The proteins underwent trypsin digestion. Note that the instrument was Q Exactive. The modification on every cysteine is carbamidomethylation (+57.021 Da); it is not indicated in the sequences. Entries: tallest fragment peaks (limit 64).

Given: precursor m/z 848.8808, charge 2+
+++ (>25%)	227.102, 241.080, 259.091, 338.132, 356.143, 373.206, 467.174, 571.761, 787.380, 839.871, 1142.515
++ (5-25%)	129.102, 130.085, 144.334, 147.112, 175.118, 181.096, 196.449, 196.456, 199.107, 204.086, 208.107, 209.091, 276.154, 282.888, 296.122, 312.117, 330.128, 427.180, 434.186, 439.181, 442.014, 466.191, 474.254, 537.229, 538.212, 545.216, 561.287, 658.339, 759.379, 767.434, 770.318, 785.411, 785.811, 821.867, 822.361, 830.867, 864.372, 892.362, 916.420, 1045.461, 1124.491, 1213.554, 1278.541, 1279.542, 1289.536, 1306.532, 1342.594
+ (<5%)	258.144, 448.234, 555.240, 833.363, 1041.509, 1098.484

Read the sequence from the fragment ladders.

The precursor is at m/z 848.8808, its charge is 2+, and its neutral mass is 1695.747 Da.

With water plus a proton (19.018) as the starting point, the y ladder from the C-terminus reads:
y1 147.112: +128.094 = K
y2 276.154: +129.042 = E
y3 373.206: +97.052 = P
y4 474.254: +101.048 = T
y5 561.287: +87.033 = S
y7 787.380: +226.093 = a gap consistent with E + P
y8 916.420: +129.040 = E
y9 1045.461: +129.041 = E
y10 1142.515: +97.054 = P
y11 1213.554: +71.039 = A
y12 1342.594: +129.040 = E
Spacing between the final y ion and MH+: 354.16 = residues left unassigned

So far the sequence reads <354.16>EAPEE<226.093>STPEK, with masses in place of the unread parts.

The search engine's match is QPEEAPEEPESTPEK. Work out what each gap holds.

The gap of 354.16 is QPE, calculated 354.154.
The gap of 226.093 is PE, calculated 226.095.
Its calculated mass is 1695.748 Da, and the precursor gives 1695.747.

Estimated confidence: 0.99
Matched peaks:
m/z 129.102: y1-H2O+
m/z 130.085: y1-NH3+
m/z 147.112: y1+
m/z 181.096: internal TP-H2O
m/z 199.107: internal TP
m/z 208.107: b2-H2O+
m/z 209.091: b2-NH3+
m/z 227.102: internal PE
m/z 241.080: internal EE-H2O
m/z 258.144: y2-H2O+
m/z 259.091: internal EE
m/z 276.154: y2+
m/z 312.117: internal EEA-H2O
m/z 330.128: internal EEA
m/z 338.132: b3-NH3+
m/z 356.143: internal PEE
m/z 373.206: y3+
m/z 427.180: internal PEEA
m/z 466.191: b4-H2O+
m/z 467.174: b4-NH3+
m/z 474.254: y4+
m/z 537.229: b5-H2O+
m/z 538.212: b5-NH3+
m/z 555.240: b5+
m/z 561.287: y5+
m/z 571.761: y10++
m/z 787.380: y7+
m/z 839.871: parent-H2O++
m/z 892.362: b8-H2O+
m/z 916.420: y8+
m/z 1045.461: y9+
m/z 1142.515: y10+
m/z 1213.554: y11+
m/z 1306.532: b12-H2O+
m/z 1342.594: y12+